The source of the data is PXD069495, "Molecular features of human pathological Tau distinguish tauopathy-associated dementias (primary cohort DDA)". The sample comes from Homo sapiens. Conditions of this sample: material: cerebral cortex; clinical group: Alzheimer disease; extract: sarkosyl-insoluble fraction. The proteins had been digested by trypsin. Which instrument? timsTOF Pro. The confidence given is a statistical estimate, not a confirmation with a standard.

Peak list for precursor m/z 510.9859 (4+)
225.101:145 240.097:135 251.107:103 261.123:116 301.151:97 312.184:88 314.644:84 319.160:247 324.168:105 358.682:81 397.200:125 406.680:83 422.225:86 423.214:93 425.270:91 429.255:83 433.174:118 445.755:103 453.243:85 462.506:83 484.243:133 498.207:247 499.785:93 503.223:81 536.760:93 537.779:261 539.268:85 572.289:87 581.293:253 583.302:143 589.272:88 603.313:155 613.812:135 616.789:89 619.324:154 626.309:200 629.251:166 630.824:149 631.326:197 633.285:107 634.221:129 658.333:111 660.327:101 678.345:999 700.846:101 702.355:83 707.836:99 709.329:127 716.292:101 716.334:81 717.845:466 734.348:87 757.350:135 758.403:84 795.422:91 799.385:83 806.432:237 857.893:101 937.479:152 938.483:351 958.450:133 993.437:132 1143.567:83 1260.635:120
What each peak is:
- b2-H2O, 240.097
- a3, 301.151
- y3, 319.160
- VSH internal, 324.168
- HMK internal, 397.200
- y9^2, 537.779
- y10-H2O^2, 572.289
- y5, 581.293
- y11^2, 630.824
- y11^2 isotope, 631.326
- y6-H2O, 660.327
- y6, 678.345
- y12-NH3^2, 709.329
- y12^2, 717.845
- y13^2, 799.385
- y7, 806.432
- y8, 937.479
- y10-H2O, 1143.567
- y11, 1260.635
Candidate: EQADYC(pam)VSHMKPYVDGK - very strong, 99%
Modified residues: propionamide on C6
Formula: C88H133N23O29S2
Mass error: +3.1 ppm
Explained intensity: 43%
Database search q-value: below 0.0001
Protein match: Spectrin alpha chain, non-erythrocytic 1 (SPTAN1, Q13813)
Protein positions: 2436-2452
Species: Homo sapiens
Order not fixed by the main ion series: E1-D4, V7-S8, Y13-V14, D15-K17